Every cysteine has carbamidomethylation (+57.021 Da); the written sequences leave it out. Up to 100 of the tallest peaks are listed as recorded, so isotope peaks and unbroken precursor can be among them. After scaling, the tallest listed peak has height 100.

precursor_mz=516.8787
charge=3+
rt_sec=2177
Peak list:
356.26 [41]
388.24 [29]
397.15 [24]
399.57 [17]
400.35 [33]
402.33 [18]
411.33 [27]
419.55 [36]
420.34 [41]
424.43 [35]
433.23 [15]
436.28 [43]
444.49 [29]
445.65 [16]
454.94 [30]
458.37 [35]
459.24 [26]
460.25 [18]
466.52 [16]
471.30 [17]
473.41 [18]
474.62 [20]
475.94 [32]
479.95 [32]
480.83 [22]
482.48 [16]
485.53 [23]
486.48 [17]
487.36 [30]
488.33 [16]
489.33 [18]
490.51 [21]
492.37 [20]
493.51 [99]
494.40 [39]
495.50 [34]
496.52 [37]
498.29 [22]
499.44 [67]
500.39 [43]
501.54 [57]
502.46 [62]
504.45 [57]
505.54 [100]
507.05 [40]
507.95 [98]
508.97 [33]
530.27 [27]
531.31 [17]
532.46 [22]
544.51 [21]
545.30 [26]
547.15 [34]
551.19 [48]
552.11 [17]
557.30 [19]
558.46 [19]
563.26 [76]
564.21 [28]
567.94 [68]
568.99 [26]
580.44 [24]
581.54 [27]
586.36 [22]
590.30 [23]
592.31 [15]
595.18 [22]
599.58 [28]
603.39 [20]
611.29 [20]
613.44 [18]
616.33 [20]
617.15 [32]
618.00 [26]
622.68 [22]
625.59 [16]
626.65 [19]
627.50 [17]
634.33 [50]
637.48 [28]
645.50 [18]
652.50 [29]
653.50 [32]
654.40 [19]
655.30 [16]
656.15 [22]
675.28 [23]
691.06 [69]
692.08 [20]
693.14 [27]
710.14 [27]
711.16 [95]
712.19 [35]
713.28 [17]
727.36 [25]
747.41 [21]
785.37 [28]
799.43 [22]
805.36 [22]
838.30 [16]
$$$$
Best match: FGLDNYQCDCTR
Confidence: 0.99
Explained intensity: 16%; Cleavages seen: 7 of 11; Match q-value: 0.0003; Taxon: Mus musculus; Observed mass: 1547.614 Da
Assigned peaks:
  419.55 b7^2
  420.34 y6^2
  433.23 b4
  436.28 y3
  501.54 y7^2
  547.15 b5
  551.19 y4
  552.11 y4+i
  557.30 b9^2
  616.33 y9^2
  710.14 b6
  711.16 y5
  712.19 y5+i
  838.30 b7

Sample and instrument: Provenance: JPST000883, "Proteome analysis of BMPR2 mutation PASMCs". Organism: Mus musculus. Experimental condition: material: pulmonary artery smooth muscle cells; genotype: BMPR2 mutant, PERK conditional knockout; treatment: hypoxia. Digest: trypsin. Note that the instrument was Orbitrap Fusion ETD. Fragment tolerance: 0.5 m/z.